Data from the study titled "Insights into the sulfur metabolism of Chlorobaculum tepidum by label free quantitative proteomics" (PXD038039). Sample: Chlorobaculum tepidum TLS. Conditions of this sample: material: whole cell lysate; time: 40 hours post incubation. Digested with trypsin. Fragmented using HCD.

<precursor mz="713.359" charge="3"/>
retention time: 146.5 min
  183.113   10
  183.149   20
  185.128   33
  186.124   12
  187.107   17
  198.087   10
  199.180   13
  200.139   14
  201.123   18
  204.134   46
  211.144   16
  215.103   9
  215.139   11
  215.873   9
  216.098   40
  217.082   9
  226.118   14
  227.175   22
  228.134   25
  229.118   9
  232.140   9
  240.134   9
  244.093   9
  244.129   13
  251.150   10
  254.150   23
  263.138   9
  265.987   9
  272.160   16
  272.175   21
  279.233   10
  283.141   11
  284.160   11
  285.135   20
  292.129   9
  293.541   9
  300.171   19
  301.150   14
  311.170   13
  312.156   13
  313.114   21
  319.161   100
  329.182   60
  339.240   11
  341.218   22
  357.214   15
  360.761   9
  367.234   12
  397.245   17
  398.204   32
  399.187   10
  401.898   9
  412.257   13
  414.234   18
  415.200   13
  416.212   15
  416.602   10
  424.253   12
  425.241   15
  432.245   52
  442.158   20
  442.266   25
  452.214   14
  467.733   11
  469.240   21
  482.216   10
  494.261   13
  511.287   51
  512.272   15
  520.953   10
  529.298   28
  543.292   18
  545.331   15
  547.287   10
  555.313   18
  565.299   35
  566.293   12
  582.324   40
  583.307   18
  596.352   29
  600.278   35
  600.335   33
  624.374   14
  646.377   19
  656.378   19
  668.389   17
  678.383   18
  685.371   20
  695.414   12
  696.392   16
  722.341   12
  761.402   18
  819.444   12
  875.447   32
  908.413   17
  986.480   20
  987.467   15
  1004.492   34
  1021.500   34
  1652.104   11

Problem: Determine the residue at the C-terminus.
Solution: It is lysine (K).

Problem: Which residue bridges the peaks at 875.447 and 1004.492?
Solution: A gap of 129.045 fits glutamate (E), residue mass 129.043.

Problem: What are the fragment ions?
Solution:
y2-H2O: 186.124
y2-NH3: 187.107
y2: 204.134
a2: 272.175
b2: 300.171
y3-H2O: 301.150
y3: 319.161
DKI internal: 357.214
y4-H2O: 414.234
b3: 415.200
y4: 432.245
b7^2: 467.733
b4: 543.292
y5: 545.331
y6: 646.377
b5: 656.378
y7: 761.402
b6: 819.444
y8: 875.447
y9-H2O: 986.480
y9-NH3: 987.467
y9: 1004.492
b8: 1021.500

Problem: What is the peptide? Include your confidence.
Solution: {"IWDKIYDSIENDTIIN(deam)GK": 0.99}